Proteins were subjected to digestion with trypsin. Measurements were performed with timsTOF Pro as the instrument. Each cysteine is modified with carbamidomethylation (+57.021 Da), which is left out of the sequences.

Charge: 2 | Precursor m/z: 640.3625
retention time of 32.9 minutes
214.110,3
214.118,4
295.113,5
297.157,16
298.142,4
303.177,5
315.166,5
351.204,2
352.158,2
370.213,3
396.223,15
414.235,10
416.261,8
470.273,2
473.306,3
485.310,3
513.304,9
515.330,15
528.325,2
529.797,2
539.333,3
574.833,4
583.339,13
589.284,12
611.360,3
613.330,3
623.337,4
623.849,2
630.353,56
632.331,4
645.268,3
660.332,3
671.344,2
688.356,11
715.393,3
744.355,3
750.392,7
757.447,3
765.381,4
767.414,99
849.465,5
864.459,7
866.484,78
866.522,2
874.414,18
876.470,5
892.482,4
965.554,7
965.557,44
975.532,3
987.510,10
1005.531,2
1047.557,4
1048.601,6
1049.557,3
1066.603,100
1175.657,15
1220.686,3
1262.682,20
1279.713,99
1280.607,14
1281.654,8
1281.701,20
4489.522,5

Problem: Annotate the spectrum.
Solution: 303.18 y2; 416.26 y3; 515.33 y4; 630.35 y5; 767.41 y6; 866.48 y7; 965.55 y8; 1066.60 y9; 583.34 y10²⁺; 214.12 b2; 315.17 b3; 414.24 b4; 513.30 b5; 765.38 b7; 864.46 b8; 613.33 y5-NH3; 750.39 y6-NH3; 849.47 y7-NH3; 1048.60 y9-H2O; 297.16 b3-H2O; 298.14 b3-NH3; 396.22 b4-H2O; 485.31 a5; 1279.71 p

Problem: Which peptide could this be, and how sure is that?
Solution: NVTVVHDVLQR [secure]

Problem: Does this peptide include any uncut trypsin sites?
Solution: Missed sites: 0.

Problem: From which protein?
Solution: Exocyst complex component Sec8 (EDS130_LOCUS28484, A0A815PP59, Adineta ricciae), residues 505 to 515; the same sequence is also encoded elsewhere (other genes: 1).

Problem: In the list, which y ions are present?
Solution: y2, y3, y4, y5, y6, y7, y8, y9 and y10.